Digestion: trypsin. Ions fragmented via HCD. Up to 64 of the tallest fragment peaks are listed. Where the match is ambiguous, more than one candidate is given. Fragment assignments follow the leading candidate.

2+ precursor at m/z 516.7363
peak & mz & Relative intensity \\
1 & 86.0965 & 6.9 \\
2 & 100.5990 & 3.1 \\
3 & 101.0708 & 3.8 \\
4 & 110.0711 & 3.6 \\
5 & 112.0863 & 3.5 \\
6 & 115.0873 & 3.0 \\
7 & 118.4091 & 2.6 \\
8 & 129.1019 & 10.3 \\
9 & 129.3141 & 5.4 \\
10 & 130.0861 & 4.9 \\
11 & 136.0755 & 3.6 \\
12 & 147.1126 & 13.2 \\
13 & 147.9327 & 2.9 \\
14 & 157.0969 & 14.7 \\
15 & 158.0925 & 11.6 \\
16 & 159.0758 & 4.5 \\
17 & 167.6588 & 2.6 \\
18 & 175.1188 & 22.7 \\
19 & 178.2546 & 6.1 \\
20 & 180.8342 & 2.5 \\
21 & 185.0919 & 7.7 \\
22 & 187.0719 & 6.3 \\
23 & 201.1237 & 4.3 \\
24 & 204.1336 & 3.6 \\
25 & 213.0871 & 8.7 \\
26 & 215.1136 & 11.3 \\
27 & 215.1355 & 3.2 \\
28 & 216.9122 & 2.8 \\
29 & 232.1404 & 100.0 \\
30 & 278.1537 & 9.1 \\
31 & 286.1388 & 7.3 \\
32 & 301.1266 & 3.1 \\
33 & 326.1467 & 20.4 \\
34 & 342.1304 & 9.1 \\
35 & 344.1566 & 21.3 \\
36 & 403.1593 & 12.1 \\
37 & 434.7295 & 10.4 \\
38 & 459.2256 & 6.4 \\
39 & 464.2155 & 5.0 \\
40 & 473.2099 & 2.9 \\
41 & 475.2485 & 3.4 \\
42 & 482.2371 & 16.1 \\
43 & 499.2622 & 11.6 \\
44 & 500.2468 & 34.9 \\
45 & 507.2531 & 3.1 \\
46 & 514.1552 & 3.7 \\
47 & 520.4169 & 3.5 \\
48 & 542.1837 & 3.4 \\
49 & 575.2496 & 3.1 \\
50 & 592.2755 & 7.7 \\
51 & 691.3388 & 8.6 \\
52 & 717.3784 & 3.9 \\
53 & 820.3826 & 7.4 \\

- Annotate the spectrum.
  y1 (147.1126), y2 (278.1537), y4 (464.2155), y5 (592.2755), y6 (691.3388), y7 (820.3826), y8++ (459.2256), b2 (213.0871), b3 (342.1304), y1-H2O (129.1019), y1-NH3 (130.0861), y5-NH3 (575.2496), a2 (185.0919), imm. Q (101.0708)

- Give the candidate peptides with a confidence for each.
  DPEVQADMK, near certain, 99%

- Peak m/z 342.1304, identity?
  The signal at m/z 342.1304 is annotated b3: the first 3 residues (DPE), charge 1+.